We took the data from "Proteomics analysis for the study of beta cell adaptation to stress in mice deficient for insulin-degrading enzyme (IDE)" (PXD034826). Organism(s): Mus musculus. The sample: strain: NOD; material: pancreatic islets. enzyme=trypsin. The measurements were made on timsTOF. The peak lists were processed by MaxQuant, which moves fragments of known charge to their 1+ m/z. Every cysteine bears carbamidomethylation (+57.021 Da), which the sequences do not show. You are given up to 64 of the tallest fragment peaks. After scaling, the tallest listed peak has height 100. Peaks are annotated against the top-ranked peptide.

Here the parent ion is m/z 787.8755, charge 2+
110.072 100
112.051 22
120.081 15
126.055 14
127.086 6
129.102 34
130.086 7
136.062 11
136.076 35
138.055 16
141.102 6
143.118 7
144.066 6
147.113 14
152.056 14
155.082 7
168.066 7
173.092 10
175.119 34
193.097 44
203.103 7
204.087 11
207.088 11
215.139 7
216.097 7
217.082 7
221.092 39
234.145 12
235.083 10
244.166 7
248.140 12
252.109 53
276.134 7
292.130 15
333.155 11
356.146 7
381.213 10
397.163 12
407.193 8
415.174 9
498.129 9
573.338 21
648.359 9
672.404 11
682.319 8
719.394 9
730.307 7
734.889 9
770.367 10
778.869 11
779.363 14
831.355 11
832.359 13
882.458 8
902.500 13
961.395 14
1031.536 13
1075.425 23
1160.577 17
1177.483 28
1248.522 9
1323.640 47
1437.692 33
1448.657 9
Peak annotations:
110.072 immonium H
136.076 immonium Y
175.119 y1
235.083 b2-NH3
252.109 b2
397.163 b3-H2O
415.174 b3
573.338 y5
672.404 y6
778.869 p-H2O++
779.363 p-NH3++
902.500 y8
1031.536 y9
1160.577 y10
1323.640 y11
1437.692 y12
Proposed peptide: HNYEETEVPTSLR [confident]
Molecular formula: C67H103N19O25
Precursor mass error: -0.5 ppm
Cleavages seen: 8 of 12
Observed mass: 1573.736 Da
Residues the ladder does not order: T6-E7, P9-L12